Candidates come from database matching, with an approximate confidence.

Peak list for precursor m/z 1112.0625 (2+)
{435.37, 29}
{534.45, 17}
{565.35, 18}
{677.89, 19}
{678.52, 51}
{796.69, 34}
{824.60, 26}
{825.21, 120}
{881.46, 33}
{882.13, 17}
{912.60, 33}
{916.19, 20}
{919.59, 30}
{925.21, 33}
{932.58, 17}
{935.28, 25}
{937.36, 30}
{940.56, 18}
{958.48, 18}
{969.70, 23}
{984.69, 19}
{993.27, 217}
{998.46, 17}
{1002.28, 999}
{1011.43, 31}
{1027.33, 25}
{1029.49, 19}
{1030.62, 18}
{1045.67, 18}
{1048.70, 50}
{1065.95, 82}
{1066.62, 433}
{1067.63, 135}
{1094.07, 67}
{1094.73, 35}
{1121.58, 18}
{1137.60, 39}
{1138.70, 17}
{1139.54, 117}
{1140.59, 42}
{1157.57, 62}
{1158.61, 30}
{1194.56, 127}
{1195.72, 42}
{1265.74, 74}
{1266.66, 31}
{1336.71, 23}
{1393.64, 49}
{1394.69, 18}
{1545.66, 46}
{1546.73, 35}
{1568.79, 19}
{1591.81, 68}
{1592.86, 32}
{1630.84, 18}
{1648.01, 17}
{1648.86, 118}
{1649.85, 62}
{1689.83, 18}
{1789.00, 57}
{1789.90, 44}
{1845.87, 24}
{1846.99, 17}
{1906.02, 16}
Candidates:
* GYPGSIGPTGAAGAPGPHGSVGPAGK(+6) - high
Elemental formula: C91[13C]6H149N29O31
Precursor mass error: -3.2 ppm
Backbone bonds with an ion: 17 of 25
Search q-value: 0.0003
Neutral mass: 2222.110 Da
Order taken from the database: G1-Y2, P3-G4, P8-T9, P17-H18, G19-S20, P23-K26
Fragment matches: y5 (435.37), y8 (678.52), y19²⁺ (796.69), y20²⁺ (825.21), y21²⁺ (881.46), y10 (912.60), y22²⁺ (925.21), b11 (958.48), y11 (969.70), y24-H2O²⁺ (993.27), y24²⁺ (1002.28), b12-H2O (1011.43), y12-H2O (1048.70), y12 (1066.62), y12 M+1 (1067.63), y13 (1137.60), y13 M+1 (1138.70), b14-H2O (1139.54), b14-H2O M+1 (1140.59), b14 (1157.57), b14 M+1 (1158.61), y14 (1194.56), y14 M+1 (1195.72), y15 (1265.74), y15 M+1 (1266.66), y16 (1336.71), y17 (1393.64), y17 M+1 (1394.69), b18 (1545.66), b18 M+1 (1546.73), y19 (1591.81), y19 M+1 (1592.86), y20 (1648.86), y20 M+1 (1649.85), b20 (1689.83), b21 (1789.00), b21 M+1 (1789.90), b22 (1845.87), b22 M+1 (1846.99)

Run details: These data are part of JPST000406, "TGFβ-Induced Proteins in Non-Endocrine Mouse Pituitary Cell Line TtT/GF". The sample was taken from Mus musculus. Sample details: strain: TtT/GF; material: cultured cells; silac mix: vehicle (light) and TGFβ (heavy); fraction: fraction 22. Digestion: trypsin. The instrument in this experiment was LTQ Orbitrap. MS2 resolution: low (0.5 m/z tolerance).